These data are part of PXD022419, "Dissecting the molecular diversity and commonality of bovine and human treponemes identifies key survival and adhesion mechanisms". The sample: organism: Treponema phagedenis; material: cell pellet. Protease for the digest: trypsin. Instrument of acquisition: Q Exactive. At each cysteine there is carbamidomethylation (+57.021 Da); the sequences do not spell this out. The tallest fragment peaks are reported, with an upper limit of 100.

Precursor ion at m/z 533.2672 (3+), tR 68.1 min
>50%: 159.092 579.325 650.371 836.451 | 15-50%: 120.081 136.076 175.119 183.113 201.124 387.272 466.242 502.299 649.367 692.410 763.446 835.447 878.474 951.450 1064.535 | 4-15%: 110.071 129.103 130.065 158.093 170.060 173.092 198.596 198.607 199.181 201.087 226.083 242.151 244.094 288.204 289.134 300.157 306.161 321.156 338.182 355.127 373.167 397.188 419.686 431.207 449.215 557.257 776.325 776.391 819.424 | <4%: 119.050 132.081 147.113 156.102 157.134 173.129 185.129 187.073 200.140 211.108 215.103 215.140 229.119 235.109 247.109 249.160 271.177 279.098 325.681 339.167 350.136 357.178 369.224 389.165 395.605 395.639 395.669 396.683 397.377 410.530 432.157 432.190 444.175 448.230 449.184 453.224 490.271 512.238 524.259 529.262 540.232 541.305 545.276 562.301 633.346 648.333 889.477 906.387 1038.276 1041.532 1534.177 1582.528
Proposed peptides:
1. AEENLYDALLQYR, probability 0.99
Modifications: none
Chemical formula: C71H108N18O24
Share of listed intensity explained: 39%
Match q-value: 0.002
Cleavage: one end was not made by the enzyme
Stretches of unproven order: A1-E2, E3-N4
Assignments:
  175.119 y1
  338.182 y2
  466.242 y3
  579.325 y4
  692.410 y5
  763.446 y6
  878.474 y7
  1041.532 y8
  201.087 b2
  444.175 b4
  557.257 b5
  906.387 b8
  158.093 y1-17
  321.156 y2-17
  448.230 y3-18
  449.215 y3-17
  562.301 y4-17
  540.232 b5-17
  173.092 a2
  529.262 a5
  300.157 int. DAL
  339.167 int. ENL-18
  350.136 int. YDA
  357.178 int. ENL
  136.076 immonium Y